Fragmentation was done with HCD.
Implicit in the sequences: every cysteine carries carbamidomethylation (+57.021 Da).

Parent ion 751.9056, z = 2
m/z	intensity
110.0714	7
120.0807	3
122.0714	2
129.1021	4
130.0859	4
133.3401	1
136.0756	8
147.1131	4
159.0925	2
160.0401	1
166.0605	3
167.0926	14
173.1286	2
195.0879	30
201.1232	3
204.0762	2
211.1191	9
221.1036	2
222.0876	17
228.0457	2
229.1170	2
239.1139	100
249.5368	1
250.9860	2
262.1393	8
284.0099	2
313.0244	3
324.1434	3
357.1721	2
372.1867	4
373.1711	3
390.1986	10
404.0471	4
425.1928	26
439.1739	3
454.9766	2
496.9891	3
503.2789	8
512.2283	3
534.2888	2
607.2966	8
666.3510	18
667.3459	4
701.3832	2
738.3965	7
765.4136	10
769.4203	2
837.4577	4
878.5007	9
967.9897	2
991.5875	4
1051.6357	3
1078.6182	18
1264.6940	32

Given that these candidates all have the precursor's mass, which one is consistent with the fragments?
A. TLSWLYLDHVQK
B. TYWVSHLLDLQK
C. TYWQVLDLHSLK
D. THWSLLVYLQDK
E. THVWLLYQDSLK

Answer: D
Matched b and y ions by option: 2 for A, 3 for B, 2 for C, 16 for D and 4 for E.

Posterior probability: 0.99
Explained peaks: 239.1139 -> b2, 1264.6940 -> y10, 425.1928 -> b3, 666.3510 -> y5, 1078.6182 -> y9, 390.1986 -> y3, 765.4136 -> y6, 211.1191 -> a2, 878.5007 -> y7, 136.0756 -> Imm-Y, 503.2789 -> y4, 262.1393 -> y2, 607.2966 -> b5-H2O, 110.0714 -> Imm-H, 738.3965 -> b6, 129.1021 -> y1-H2O, 372.1867 -> y3-H2O, 130.0859 -> y1-NH3, 837.4577 -> b7, 991.5875 -> y8, 147.1131 -> y1, 512.2283 -> b4, 373.1711 -> y3-NH3, 324.1434 -> internal HW, 201.1232 -> internal SL, 173.1286 -> internal SL-CO, 701.3832 -> y11 2+, 221.1036 -> b2-H2O, 159.0925 -> Imm-W